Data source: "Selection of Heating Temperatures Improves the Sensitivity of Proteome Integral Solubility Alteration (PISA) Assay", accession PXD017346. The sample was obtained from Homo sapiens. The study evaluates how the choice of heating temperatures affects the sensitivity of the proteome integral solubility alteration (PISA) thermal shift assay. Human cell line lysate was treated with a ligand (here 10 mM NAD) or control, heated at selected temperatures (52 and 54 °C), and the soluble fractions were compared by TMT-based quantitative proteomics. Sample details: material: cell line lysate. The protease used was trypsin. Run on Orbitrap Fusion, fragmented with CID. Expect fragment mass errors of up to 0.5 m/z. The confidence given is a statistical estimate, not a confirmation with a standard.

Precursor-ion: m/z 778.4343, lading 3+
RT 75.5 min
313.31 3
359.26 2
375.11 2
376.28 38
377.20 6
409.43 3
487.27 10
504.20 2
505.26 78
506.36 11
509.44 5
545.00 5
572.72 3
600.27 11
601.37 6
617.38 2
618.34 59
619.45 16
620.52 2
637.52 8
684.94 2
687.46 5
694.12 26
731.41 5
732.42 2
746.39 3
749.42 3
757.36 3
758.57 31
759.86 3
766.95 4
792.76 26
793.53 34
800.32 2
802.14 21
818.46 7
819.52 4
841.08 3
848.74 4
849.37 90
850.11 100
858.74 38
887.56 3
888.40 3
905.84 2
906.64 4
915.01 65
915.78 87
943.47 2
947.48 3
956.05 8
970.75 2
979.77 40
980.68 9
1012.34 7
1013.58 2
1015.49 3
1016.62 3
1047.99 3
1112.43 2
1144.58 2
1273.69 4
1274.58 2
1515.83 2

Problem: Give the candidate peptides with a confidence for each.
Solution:
- (tmt)-EQLSSLQEELESLLEK(tmt) (very strong)

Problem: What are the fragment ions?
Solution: 376.28 is y(1), 505.26 is y(2), 618.34 is y(3), 731.41 is y(4), 818.46 is y(5), 947.48 is y(6), 600.27 is b(3), 687.46 is b(4), 887.56 is b(6), 1015.49 is b(7), 1144.58 is b(8), 572.72 is b(8)^2+, 1273.69 is b(9), 637.52 is b(9)^2+, 694.12 is b(10)^2+, 1515.83 is b(11), 758.57 is b(11)^2+, 802.14 is b(12)^2+, 858.74 is b(13)^2+, 915.01 is b(14)^2+, 979.77 is b(15)^2+, 757.36 is b(5)-17, 749.42 is b(11)-18^2+, 792.76 is b(12)-18^2+, 849.37 is b(13)-18^2+, 746.39 is a(5), 487.27 is b(2) or y(2)-18, 377.20 is y(1) 13C, 506.36 is y(2) 13C, 619.45 is y(3) 13C, 732.42 is y(4) 13C, 819.52 is y(5) 13C, 1274.58 is b(9) 13C

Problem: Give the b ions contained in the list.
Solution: b3, b4, b6, b7, b8, b9, b10, b11, b12, b13, b14 and b15.